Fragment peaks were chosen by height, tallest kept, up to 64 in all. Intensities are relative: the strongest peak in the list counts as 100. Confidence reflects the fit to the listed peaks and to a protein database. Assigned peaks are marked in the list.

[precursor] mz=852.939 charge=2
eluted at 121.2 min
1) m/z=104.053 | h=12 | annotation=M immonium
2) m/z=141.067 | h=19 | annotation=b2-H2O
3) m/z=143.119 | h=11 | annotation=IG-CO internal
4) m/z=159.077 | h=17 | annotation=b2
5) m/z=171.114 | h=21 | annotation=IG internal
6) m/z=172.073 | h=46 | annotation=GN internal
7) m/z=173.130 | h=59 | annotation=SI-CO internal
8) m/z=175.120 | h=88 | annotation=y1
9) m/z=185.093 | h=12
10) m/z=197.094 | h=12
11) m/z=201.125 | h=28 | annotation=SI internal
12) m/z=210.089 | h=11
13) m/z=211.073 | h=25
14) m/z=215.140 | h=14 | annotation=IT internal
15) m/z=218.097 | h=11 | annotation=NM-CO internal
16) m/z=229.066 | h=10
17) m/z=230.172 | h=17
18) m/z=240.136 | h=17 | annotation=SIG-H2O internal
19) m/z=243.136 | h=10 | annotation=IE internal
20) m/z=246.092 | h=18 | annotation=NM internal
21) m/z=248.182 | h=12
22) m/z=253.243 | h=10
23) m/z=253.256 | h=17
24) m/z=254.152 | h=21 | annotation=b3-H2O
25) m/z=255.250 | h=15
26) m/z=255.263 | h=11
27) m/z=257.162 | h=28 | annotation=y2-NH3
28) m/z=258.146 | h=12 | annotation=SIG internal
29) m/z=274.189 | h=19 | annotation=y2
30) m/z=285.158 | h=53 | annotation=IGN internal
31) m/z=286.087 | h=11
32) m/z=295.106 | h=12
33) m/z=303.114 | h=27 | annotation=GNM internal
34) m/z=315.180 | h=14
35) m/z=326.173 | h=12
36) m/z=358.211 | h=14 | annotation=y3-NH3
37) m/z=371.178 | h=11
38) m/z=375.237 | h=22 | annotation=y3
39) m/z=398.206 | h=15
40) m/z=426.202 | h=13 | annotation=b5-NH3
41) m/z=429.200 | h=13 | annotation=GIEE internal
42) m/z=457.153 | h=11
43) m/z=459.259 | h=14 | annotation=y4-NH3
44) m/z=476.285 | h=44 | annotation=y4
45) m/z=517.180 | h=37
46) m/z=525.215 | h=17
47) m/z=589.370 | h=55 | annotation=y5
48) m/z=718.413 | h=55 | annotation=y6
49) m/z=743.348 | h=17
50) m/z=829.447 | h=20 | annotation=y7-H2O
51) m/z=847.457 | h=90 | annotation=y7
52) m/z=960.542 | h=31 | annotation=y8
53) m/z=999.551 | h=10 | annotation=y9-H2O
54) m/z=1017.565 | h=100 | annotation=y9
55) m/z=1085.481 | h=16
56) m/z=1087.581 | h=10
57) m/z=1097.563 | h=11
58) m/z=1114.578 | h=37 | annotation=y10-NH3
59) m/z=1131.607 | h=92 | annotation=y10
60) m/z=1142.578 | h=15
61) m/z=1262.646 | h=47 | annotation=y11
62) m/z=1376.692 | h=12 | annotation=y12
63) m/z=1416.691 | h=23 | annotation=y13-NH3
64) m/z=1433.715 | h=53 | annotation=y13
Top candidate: ASIGNMNGIEEITTVR
Probability: 99%
Calculated monoisotopic mass: 1703.8512 Da
Intensity explained: 78%
Bonds covered: 14 of 15
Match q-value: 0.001
Residues the ladder does not order: A1-S2

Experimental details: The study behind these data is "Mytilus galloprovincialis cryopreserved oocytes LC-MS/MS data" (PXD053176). Material from Mytilus galloprovincialis was analysed. The proteins underwent trypsin digestion. Acquisition instrument: LTQ Orbitrap Elite.